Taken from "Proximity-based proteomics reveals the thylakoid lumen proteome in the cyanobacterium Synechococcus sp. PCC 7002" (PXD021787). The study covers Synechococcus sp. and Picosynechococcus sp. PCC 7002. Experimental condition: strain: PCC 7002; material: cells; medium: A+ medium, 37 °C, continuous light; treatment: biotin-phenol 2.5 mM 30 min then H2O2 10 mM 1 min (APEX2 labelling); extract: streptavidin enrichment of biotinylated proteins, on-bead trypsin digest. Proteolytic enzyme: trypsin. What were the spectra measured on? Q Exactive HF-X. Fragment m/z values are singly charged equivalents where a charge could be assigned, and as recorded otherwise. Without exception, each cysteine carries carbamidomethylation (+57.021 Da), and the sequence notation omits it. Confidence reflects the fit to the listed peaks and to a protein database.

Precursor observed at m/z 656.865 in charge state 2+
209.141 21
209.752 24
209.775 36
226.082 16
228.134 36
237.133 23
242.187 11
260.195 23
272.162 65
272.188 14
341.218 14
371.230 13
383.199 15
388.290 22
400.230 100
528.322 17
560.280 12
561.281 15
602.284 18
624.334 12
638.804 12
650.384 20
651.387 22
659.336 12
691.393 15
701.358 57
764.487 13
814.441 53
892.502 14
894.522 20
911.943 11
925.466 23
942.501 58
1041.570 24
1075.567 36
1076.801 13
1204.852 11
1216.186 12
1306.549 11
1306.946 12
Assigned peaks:
- y3, 400.230
- y5, 602.284
- y6, 701.358
- y7, 814.441
- y8, 942.501
- y9, 1041.570
- b3, 272.162
- b4, 371.230
- y8-NH3, 925.466
- int. VQ, 228.134
- int. IVQ, 341.218
Proposed peptide: TGIVQIVSDPQR
Probability: 0.99
Next best: none
Mods: none
Chemical formula: C56H97N17O19
Monoisotopic mass: 1311.7147 Da
Bonds covered: 6 of 11
Source protein: Aspartate--tRNA(Asp/Asn) ligase (aspS, B1XNY9)
Neutral mass: 1311.715 Da
Residues whose order the peaks leave open: T1-I3, S8-D9, P10-R12